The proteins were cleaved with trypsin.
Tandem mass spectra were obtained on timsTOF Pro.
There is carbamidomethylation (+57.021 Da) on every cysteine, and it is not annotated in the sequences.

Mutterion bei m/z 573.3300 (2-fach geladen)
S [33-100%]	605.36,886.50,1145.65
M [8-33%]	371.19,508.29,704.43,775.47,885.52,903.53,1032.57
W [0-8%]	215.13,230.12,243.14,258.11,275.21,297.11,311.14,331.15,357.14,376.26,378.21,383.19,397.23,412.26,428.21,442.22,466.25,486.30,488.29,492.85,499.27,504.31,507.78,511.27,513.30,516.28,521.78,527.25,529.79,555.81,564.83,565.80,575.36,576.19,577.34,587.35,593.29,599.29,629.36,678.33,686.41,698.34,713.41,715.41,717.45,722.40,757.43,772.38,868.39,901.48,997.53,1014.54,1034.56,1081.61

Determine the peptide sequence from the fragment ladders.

A neutral mass of 1144.645 Da follows from the precursor at m/z 573.3300 with charge 2+.

Starting from water plus a proton (19.018), the y series reads from the C-terminus:
y2 275.21: +256.19 = perhaps K + K
y3 376.26: +101.05 = T
y4 504.31: +128.05 = Q
y5 605.36: +101.05 = T
y6 704.43: +99.07 = V
y7 775.47: +71.04 = A
y8 903.53: +128.06 = Q
y9 1032.57: +129.04 = E
Spacing between the final y ion and MH+: 113.08 = L/I

With a proton (1.007) as the starting point, the b ladder from the N-terminus reads:
b? 371.19: +370.18 = unidentified residues
b? 442.22: +71.03 = A

Partial sequence: LEQAVTQT{256.19}. Each L may be isoleucine.

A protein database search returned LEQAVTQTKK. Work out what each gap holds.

KK weighs 256.190, for the gap of 256.19.
Whole peptide: calculated 1144.645 Da, measured 1144.645.

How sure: near certain
Matched peaks:
1145.65	parent
886.50	y8-NH3
605.36	y5
775.47	y7
903.53	y8
704.43	y6
1032.57	y9
371.19	b3
885.52	y8-H2O
686.41	y6-H2O
587.35	y5-H2O
376.26	y3
504.31	y4
486.30	y4-H2O
442.22	b4
275.21	y2
507.78	y9-H2O++